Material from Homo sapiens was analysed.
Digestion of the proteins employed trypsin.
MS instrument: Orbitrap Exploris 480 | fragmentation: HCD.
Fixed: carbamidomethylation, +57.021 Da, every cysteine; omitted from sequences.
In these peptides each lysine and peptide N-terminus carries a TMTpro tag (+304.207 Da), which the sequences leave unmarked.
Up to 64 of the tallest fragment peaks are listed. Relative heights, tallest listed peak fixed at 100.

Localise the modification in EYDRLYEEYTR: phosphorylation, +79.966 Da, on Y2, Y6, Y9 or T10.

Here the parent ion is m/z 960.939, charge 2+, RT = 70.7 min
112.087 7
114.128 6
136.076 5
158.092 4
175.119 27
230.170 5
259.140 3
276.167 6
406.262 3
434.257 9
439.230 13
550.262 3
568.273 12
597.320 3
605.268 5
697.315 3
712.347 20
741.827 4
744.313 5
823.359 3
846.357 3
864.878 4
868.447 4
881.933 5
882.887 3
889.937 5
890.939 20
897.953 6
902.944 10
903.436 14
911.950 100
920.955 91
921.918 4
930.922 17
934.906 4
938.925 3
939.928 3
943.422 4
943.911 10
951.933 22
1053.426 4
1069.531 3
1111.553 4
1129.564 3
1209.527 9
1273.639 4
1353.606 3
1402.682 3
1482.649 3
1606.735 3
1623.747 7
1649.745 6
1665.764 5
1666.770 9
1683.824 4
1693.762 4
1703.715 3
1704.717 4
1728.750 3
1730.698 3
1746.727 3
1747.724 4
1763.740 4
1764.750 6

Assigned site Y6: EYDRLY[Phospho]EEYTR. Agreement with y3 at 439.230, y4 at 568.273 and b8^2 at 741.827 is found for Y6 but not for Y9. With the modification on Y6 there is a fit to y8^2 at 605.268, b3 at 712.347 and y8 at 1209.527; with it on Y2 there is not. On the basis of y2 at 276.167, y3 at 439.230 and y4 at 568.273, the site that fits is Y6, not T10.

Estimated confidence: almost certain
Assignments:
112.087 → Imm-R-NH3
136.076 → Imm-Y
158.092 → y1-NH3
175.119 → y1
259.140 → y2-NH3
276.167 → y2
406.262 → a1
434.257 → b1
439.230 → y3
550.262 → y4-H2O
568.273 → y4
597.320 → b2
605.268 → y8^2
697.315 → y5
712.347 → b3
741.827 → b8^2
744.313 → y10^2
823.359 → b9^2
864.878 → b10-H2O^2
868.447 → b4
911.950 → precursor-H3PO4^2
951.933 → precursor-H2O^2
1053.426 → y7
1209.527 → y8
1353.606 → b7
1482.649 → b8
1728.750 → b10-H2O